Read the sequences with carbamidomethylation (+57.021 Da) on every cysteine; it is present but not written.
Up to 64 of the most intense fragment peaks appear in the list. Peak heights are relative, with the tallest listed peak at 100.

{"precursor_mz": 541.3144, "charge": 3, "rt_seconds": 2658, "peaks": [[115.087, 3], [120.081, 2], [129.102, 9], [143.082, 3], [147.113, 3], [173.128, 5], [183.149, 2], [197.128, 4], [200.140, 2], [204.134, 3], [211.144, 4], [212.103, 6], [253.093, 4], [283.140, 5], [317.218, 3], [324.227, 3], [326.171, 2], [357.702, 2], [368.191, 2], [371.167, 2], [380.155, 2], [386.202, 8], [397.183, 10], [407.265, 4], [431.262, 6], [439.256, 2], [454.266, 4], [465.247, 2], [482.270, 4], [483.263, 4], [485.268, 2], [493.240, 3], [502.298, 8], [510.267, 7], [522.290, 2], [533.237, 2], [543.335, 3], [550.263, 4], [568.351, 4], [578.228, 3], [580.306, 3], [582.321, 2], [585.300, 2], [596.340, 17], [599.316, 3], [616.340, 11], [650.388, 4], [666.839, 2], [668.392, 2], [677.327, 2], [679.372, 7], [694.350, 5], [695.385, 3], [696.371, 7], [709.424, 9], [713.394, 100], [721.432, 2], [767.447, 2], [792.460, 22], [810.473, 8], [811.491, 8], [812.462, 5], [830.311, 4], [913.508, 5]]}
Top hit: AAKDPLLTVPNANLGK
Est. probability: 99%
PTMs: none
Formula: C72H124N20O22
Intensity explained: 75%
Bond coverage: 12 of 15
From protein: Meiotically up-regulated gene 190 protein (SMACR_06218, A0A8S8ZMV7)
Position in protein: 92-107
Taxon: Sordaria macrospora
Measured neutral mass: 1620.921 Da
Residues whose order the peaks leave open: K3-D4, P5-L6
What each peak is: 713.394 (y7); 792.460 (b8-H2O); 596.340 (b6); 616.340 (y6); 397.183 (int. PNAN); 129.102 (y1-H2O); 709.424 (b7); 386.202 (b4); 502.298 (y5); 810.473 (b8); 510.267 (int. PNANL); 696.371 (y7-NH3); 212.103 (int. PN); 431.262 (y4); 283.140 (int. PNA); 812.462 (y8); 913.508 (y9); 454.266 (int. KDPL); 211.144 (int. PL); 197.128 (int. VP); 204.134 (y2); 115.087 (a2); 317.218 (y3); 143.082 (b2); 324.227 (int. PLL); 599.316 (y6-NH3); 147.113 (y1); 368.191 (b4-H2O); 326.171 (int. DPL); 465.247 (b5-H2O); 200.140 (int. AK); 485.268 (y5-NH3); 439.256 (int. DPLL); 183.149 (int. PL-CO)

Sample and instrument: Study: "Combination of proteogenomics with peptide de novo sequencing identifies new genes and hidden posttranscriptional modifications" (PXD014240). Biological source: Sordaria macrospora. The sample: strain: R19027 (wild type); genotype: wild type; genome: PRJNA391581; material: mycelium; time: 7 days; medium: BMM liquid medium; method: trypsin digestion, pH 8. The enzyme used for digestion was trypsin.